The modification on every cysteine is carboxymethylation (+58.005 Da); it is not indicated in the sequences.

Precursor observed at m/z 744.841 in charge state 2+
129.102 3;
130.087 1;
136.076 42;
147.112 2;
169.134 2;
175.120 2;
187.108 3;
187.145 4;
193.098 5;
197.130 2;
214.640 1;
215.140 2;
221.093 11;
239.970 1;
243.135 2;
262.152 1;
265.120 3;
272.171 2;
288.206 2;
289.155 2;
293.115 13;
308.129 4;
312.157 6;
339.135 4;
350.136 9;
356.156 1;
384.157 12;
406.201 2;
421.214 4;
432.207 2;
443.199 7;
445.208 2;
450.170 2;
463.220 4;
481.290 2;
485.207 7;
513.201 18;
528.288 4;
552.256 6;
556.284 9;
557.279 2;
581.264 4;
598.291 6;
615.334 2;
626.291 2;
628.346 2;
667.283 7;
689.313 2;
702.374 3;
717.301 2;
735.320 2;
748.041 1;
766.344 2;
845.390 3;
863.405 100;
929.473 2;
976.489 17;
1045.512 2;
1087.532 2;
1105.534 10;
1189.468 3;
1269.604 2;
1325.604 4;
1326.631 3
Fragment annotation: y(1) (147.112), y(2) (308.129), y(3) (421.214), y(4) (552.256), y(5) (667.283), y(7) (863.405), y(7)++ (432.207), y(8) (976.489), y(9) (1105.534), b(2) (221.093), b(3) (384.157), b(4) (513.201), b(5) (626.291), y(1)-H2O (129.102), y(1)-NH3 (130.087), y(7)-H2O (845.390), y(9)-H2O (1087.532), a(2) (193.098), a(4) (485.207), a(5) (598.291), int(PV-CO) (169.134), int(PV) (197.130), int(EI-CO) (215.140), int(EI) (243.135), int(YE-CO) (265.120), int(YE) (293.115), int(PVD) (312.157), int(GYE) (350.136), int(YEI) (406.201), int(PVDM) (443.199), int(GYEI) (463.220), int(PVDML) (556.284), int(PVDMLC) (717.301), Y immonium (136.076)
Candidate peptides:
  YGYEIPVDMLCK (very strong, 99%)
Modified residues: only the fixed ones
Molecular formula: C67H101N13O21S2
Explained intensity: 83%
Bonds covered: 9 of 11
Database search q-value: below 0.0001
Taxon: Mus musculus
Order not shown by the fragments: Y1-G2, P6-V7

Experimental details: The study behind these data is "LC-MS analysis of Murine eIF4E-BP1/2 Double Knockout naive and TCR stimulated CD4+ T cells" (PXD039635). Species of origin: Mus musculus. Sorted naive CD4+ T cells lysed in RIPA, run into a stacking gel band, reduced, alkylated, trypsin digested; nanoLC (C18, 3 h gradient) on Orbitrap Fusion, HCD. Protease for the digest: trypsin. Data were collected on Orbitrap Fusion.